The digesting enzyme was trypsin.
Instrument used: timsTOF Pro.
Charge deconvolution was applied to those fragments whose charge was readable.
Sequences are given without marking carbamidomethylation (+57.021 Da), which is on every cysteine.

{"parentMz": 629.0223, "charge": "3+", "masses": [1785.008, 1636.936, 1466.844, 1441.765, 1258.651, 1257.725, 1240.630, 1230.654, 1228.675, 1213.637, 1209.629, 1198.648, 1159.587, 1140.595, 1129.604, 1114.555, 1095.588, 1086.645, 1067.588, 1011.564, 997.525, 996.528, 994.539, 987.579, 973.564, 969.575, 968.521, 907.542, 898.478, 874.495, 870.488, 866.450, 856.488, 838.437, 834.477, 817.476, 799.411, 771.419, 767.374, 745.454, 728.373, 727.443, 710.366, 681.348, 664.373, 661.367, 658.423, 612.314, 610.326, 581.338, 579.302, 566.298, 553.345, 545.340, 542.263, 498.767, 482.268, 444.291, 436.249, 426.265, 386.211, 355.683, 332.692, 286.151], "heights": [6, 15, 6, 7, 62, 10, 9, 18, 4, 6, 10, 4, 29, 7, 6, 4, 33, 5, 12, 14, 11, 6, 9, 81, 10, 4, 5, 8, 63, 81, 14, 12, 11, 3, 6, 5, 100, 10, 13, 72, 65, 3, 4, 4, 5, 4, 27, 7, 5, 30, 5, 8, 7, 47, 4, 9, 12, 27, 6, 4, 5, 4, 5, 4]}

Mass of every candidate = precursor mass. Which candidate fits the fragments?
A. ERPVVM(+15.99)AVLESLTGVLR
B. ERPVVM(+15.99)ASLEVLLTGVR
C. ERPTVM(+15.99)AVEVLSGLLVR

Answer: A (ERPVVM(+15.99)AVLESLTGVLR). Ion matches (b and y): 16 for A, 8 for B and 1 for C.

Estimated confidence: firm
Fragment annotation:
b7	799.411
y9	987.579
y8	874.495
y7	745.454
b6	728.373
b8	898.478
y5	545.340
b5	581.338
y4	444.291
y6	658.423
b9	1011.564
a8	870.488
b4	482.268
y8-H2O	856.488
b11-H2O	1209.629
a7	771.419
b9-NH3	994.539
b13	1441.765
b10	1140.595
a5	553.345
b8-CH4SO	834.477
b6-CH4SO	664.373
y10	1086.645
b6-H2O^2	355.683
b6-H2O	710.366
b2	286.151
y9-H2O	969.575
y7-H2O	727.443